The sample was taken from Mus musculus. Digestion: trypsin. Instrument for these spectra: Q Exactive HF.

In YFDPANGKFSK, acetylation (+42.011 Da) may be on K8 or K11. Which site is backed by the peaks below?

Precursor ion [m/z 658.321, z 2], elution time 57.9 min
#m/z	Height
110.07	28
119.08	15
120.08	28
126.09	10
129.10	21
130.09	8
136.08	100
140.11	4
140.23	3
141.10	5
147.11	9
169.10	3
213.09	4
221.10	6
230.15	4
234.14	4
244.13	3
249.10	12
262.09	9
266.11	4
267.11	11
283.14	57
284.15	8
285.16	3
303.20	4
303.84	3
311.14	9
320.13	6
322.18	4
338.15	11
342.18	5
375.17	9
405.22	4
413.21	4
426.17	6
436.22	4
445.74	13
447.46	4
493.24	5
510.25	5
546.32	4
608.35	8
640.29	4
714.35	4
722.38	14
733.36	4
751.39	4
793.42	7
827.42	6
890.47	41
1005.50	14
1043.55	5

The modification is assigned to K8: YFDPANGK[Acetyl]FSK. Modification at K8 explains y1 at 147.11 and y2 at 234.14; modification at K11 does not.

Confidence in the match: almost certain
Fragment matches: 120.08 F immonium, 126.09 K(ac)-NH3 immonium, 129.10 y1-H2O, 130.09 y1-NH3, 136.08 Y immonium, 141.10 internal PA-CO, 147.11 y1, 169.10 internal PA, 213.09 internal DP, 234.14 y2, 283.14 a2, 311.14 b2, 342.18 internal NGK[Acetyl], 413.21 internal ANGK[Acetyl], 426.17 b3, 445.74 y8²⁺, 722.38 y6, 793.42 y7, 890.47 y8, 1005.50 y9